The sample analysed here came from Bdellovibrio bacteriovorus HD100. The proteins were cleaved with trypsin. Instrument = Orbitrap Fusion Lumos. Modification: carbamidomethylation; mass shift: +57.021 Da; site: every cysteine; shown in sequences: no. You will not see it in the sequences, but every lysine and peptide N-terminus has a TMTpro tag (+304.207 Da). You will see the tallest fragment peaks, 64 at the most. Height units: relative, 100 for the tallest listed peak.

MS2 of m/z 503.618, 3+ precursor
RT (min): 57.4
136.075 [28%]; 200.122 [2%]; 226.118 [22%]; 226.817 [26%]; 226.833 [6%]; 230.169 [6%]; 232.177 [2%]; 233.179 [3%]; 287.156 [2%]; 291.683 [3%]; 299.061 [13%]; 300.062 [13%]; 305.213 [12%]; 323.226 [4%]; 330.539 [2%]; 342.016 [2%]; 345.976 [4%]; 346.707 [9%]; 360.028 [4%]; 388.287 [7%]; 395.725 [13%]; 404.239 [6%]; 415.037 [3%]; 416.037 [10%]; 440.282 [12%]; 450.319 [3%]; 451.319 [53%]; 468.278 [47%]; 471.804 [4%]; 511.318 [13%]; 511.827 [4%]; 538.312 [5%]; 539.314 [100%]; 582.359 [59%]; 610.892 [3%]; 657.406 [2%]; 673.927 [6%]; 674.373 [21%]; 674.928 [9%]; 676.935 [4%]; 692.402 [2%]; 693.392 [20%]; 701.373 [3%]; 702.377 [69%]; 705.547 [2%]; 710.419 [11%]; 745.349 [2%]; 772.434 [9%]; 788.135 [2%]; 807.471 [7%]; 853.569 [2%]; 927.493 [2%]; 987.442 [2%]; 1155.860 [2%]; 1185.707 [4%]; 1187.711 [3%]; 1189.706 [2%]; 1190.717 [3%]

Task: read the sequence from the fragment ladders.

In neutral form, the 3+ precursor at m/z 503.618 has a mass of 1507.832 Da.

y fragments, read from the C-terminus, starting with one water and one proton (19.018):
y1 451.319: +432.301 = K(+304.21)
y2 582.359: +131.040 = M
y3 710.419: +128.060 = Q
y4 807.471: +97.052 = P
MH+ exceeds the last y ion by 701.37, corresponding to an unread stretch

b ladder (N-terminus first), start = proton (1.007):
b1 468.278: +467.271 = Y with the terminal +304.21
b2 539.314: +71.036 = A
b3 702.377: +163.063 = Y
b5 927.493: +225.116 = a gap consistent with P + Q
Delta mass, final b ion to full peptide (MH+ minus water): 563.34 = a gap consistent with K(+304.21) + M

Calculated mass 1507.835 Da; matched peptide YAYPQMK.

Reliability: 99%
Interpreted peaks: 451.319 [y1] | 582.359 [y2] | 291.683 [y2 2+] | 710.419 [y3] | 807.471 [y4] | 404.239 [y4 2+] | 468.278 [b1] | 539.314 [b2] | 702.377 [b3] | 927.493 [b5] | 693.392 [y3-NH3] | 395.725 [y4-NH3 2+] | 440.282 [a1] | 511.318 [a2] | 226.118 [int(PQ)] | 136.075 [imm(Y)] | 305.213 [whole tag]